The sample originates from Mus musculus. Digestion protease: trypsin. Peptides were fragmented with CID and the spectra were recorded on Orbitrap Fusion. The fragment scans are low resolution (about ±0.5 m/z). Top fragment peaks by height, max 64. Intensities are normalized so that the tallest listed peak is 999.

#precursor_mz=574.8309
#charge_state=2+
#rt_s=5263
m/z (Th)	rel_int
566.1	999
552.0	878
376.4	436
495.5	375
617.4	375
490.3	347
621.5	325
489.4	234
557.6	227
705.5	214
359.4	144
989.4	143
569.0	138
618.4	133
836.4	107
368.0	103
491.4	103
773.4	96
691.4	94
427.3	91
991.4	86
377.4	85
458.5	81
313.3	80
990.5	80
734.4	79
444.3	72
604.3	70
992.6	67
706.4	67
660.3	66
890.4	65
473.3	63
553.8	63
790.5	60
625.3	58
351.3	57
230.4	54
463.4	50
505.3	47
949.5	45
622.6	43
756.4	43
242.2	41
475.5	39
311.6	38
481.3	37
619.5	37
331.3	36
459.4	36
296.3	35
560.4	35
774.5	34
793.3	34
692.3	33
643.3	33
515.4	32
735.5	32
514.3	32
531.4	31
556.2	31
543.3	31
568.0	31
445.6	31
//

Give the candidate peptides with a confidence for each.
QALMSELK(tmt)
Est. probability: 99%
Lower-ranked matches: none close

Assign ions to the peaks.
566.1: parent-H2O++, 376.4: y1+, 489.4: y2+, 705.5: y4+, 618.4: y3+, 836.4: y5+, 773.4: b7+, 427.3: b4-NH3+, 377.4: y1+ isotope, 313.3: b3+, 444.3: b4+, 706.4: y4+ isotope, 660.3: b6+, 756.4: b7-NH3+, 619.5: y3+ isotope, 296.3: b3-NH3+, 774.5: b7+ isotope, 643.3: b6-NH3+, 514.3: b5-NH3+, 531.4: b5+

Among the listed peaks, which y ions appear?
y1, y2, y3, y4 and y5.

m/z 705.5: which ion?
Assignment for m/z 705.5: y4+, i.e. the last 4 residues (SELK), charge 1+.

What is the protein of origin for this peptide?
Platelet-derived growth factor receptor alpha (Pdgfra, P26618), residues 639 to 646 (not unique: other genes encoding it, 1).